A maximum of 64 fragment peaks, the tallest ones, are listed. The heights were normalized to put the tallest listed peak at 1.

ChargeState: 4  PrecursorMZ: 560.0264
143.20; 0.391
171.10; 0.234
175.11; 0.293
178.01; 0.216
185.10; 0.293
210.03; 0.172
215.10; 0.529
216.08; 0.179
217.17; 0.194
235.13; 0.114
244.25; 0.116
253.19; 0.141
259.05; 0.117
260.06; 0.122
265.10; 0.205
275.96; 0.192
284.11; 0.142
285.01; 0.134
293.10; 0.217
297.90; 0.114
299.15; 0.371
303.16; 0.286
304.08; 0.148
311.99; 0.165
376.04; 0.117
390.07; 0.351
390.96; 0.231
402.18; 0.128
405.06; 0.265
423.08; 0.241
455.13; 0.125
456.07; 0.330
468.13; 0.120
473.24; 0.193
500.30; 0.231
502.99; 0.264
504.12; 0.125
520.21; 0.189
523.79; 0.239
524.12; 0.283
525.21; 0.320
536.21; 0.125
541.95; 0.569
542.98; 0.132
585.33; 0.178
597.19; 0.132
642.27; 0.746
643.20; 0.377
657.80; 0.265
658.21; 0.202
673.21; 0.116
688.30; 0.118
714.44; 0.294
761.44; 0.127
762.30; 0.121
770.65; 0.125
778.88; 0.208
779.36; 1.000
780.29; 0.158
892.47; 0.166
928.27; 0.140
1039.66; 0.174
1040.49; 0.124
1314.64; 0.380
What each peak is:
- a2, 143.20
- b2, 171.10
- y1, 175.11
- b3, 284.11
- y7 2+, 390.07
- b5-H2O, 500.30
- y9 2+, 520.21
- b9 2+, 541.95
- y5, 585.33
- y6, 642.27
- y6 isotope, 643.20
- y11 2+, 657.80
- b11 2+, 673.21
- y12 2+, 714.44
- y13 2+, 778.88
- y7, 779.36
- y7 isotope, 780.29
- y8, 892.47
- y9, 1039.66
- y9 isotope, 1040.49
- y11, 1314.64
Sequences that fit:
  GILAYYEIC(cam)DFLHGATTHR, probability 99%
Mods: carbamidomethylation on C9; Chemical formula: C101H149N27O29S; Calculated monoisotopic mass: 2236.0735 Da; Explained intensity: 44%; Bond coverage: 12 of 18

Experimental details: Digested with trypsin. Fragmented using HCD. Fragment tolerance: 0.5 m/z.